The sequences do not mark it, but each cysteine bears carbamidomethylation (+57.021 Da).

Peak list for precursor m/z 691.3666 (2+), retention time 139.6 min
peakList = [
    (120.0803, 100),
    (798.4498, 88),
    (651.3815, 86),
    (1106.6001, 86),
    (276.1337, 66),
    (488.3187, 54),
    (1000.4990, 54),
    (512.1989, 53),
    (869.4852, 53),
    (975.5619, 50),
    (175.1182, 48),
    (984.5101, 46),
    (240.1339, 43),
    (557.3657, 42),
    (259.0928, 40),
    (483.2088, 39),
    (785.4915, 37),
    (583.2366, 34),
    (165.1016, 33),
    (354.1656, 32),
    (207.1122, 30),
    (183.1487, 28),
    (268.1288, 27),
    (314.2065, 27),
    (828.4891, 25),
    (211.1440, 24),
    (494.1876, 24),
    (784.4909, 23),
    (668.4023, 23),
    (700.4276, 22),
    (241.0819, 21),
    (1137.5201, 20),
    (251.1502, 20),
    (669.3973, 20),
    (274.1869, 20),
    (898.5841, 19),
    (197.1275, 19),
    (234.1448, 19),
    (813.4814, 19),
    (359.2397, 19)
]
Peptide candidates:
  FQMFQLIDIAR (0.99)
Modifications: none
Molecular formula: C64H100N16O16S
Calculated monoisotopic mass: 1380.7224 Da
Intensity explained: 27%
Protein: RAF proto-oncogene serine/threonine-protein kinase (RAF1, P04049)
Protein's organism: Homo sapiens
Precursor neutral mass: 1380.719 Da
Assignments: [(120.08, "Imm-F"), (175.12, "y1"), (276.13, "b2"), (359.24, "y3"), (700.43, "y6"), (828.49, "y7"), (975.56, "y8"), (1106.60, "y9")]

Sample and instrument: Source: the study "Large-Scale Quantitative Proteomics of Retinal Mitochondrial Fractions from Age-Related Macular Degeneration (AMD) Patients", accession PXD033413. Origin (species): Homo sapiens. Sample conditions: material: retinal pigment epithelium, organelle-enriched fraction; clinical group: early AMD (Minnesota Grading System stage 2). Proteolytic enzyme: trypsin. Mass spectrometer: Orbitrap Fusion Lumos.